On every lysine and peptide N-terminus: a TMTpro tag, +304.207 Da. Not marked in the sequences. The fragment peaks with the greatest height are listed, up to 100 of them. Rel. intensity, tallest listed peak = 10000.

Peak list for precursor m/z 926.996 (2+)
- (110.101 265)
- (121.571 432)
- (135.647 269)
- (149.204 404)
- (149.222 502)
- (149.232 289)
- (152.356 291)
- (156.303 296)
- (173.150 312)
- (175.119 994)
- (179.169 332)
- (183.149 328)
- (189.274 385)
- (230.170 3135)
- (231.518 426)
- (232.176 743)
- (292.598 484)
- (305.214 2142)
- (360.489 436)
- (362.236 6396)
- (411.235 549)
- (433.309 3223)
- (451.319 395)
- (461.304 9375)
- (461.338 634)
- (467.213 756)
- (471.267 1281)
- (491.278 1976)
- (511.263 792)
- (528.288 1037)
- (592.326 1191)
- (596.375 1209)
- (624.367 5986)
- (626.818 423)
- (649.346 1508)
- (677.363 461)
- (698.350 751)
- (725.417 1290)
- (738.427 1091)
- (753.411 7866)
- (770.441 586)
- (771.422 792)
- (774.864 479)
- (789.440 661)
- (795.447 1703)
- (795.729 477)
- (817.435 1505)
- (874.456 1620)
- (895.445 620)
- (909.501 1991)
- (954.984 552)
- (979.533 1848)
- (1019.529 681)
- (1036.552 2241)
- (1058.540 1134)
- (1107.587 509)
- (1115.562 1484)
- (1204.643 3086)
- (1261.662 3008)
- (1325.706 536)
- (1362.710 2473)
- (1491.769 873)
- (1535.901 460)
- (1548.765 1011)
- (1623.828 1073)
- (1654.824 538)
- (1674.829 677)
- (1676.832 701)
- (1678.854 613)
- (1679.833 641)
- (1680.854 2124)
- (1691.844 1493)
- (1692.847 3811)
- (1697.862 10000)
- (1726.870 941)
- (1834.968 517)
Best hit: GETGPAGP(ox)AGPIGPAGAR, leaning, 75%
Neutral mass: 1851.977 Da
Peak identities:
- 175.119: y1
- 305.214: intact tag
- 362.236: b1
- 471.267: y5
- 491.278: b2
- 511.263: y6-NH3
- 528.288: y6
- 592.326: b3
- 649.346: b4
- 738.427: y8
- 789.440: a6
- 795.447: y9
- 817.435: b6
- 874.456: b7
- 979.533: y11
- 1019.529: y12-NH3
- 1036.552: y12
- 1058.540: b9
- 1107.587: y13
- 1115.562: b10
- 1204.643: y14
- 1261.662: y15
- 1325.706: b12
- 1362.710: y16
- 1678.854: b17

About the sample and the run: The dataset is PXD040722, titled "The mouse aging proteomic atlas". Sample source (organism): Mus musculus. Experimental condition: strain: C57BL/6J; genotype: wild type; mixed in run: ages 6, 15, 24 and 30 months. Peptides were generated by digestion with trypsin. Tandem mass spectra were obtained on Orbitrap Fusion Lumos.